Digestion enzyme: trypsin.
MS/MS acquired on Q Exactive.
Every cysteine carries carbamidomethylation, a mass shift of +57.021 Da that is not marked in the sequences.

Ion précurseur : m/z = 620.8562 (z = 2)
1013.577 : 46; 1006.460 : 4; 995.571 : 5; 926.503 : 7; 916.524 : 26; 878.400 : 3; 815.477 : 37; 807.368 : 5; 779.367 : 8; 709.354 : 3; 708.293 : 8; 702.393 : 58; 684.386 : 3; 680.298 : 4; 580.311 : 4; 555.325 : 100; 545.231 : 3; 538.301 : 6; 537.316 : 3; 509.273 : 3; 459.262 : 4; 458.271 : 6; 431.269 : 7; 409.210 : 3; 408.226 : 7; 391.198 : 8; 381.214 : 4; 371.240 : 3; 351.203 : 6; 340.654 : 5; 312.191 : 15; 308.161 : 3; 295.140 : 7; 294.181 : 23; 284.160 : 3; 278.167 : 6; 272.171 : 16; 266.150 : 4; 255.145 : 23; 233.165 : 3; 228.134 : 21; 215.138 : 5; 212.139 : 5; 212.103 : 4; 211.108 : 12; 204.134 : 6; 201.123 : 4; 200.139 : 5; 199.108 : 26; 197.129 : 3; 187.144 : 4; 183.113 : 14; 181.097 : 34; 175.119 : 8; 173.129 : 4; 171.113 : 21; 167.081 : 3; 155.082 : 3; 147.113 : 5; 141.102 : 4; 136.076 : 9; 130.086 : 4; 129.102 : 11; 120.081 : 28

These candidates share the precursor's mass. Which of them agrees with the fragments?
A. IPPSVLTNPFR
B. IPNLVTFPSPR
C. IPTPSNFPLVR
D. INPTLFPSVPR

Candidate D. The number of matched b and y ions is 1 for A, 3 for B, 2 for C and 11 for D.

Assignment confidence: 99%
Peak annotations: imm. F 120.081, int(PT-28) 171.113, y1 175.119, int(PT-18) 181.097, int(TL-28) 187.144, int(VP) 197.129, int(PT) 199.108, a2 200.139, b2-17 211.108, int(NP) 212.103, int(TL) 215.138, b2 228.134, y2-17 255.145, int(PSV-18) 266.150, y2 272.171, y5^2 278.167, int(PSV) 284.160, int(PTL-18) 294.181, b3-17 308.161, int(PTL) 312.191, y3 371.240, int(PSVP) 381.214, b4-18 408.226, b4-17 409.210, y4 458.271, int(PTLF) 459.262, y5-18 537.316, y5-17 538.301, y5 555.325, y6-18 684.386, y6 702.393, y7 815.477, y8 916.524, y9-18 995.571, y9 1013.577
Further peaks fit a co-eluting peptide: DSGREYVAQFEASAFGK (3+, m/z 621.30): y1 147.113, y2 204.134, y3 351.203, y5 509.273, b5 545.231, y6 580.311, b6 708.293, y7 709.354, b8 878.400, b9 1006.460